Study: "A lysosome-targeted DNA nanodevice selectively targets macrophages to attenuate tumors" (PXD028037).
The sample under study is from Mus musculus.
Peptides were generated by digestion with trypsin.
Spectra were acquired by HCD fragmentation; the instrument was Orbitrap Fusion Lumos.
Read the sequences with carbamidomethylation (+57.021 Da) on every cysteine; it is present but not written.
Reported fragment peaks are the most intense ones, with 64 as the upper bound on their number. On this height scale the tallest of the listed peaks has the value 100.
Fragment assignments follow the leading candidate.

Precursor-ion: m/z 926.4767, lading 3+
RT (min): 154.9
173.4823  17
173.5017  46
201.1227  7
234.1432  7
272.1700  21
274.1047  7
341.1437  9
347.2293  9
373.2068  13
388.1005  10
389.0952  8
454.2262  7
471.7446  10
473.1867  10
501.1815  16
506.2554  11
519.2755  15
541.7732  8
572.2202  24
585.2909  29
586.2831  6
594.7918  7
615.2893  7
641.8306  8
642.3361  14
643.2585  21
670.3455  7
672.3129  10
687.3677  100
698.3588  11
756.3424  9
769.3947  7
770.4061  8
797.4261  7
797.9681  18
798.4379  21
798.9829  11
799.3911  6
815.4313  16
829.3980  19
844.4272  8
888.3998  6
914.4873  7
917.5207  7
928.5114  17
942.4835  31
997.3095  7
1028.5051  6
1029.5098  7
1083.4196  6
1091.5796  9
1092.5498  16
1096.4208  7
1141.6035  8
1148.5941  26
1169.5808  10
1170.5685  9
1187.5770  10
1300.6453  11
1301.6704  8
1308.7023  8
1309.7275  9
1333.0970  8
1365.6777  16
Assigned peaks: internal-IS 201.1227 | y2 234.1432 | internal-SEG 274.1047 | internal-PAGD 341.1437 | y3 347.2293 | internal-PAGDL 454.2262 | b8^2 471.7446 | b9-H2O^2 506.2554 | y5 519.2755 | b10-H2O^2 541.7732 | b11-H2O^2 585.2909 | b12-H2O^2 641.8306 | y7-NH3 670.3455 | y7 687.3677 | b6 698.3588 | y8-H2O 797.4261 | y8 815.4313 | b7 829.3980 | a8 914.4873 | y9 928.5114 | b8 942.4835 | b9 1029.5098 | y10 1091.5796 | y11 1148.5941 | b11-H2O 1169.5808 | b11-NH3 1170.5685 | b11 1187.5770
Match: NRQEGLMISASLLSEGYLQPAGDLSK (prob. 0.99)
Chemical formula: C119H197N33O41S
Cleavages seen: 13 of 25
From protein: Pleckstrin (Plek, Q9JHK5)
Precursor neutral mass: 2776.408 Da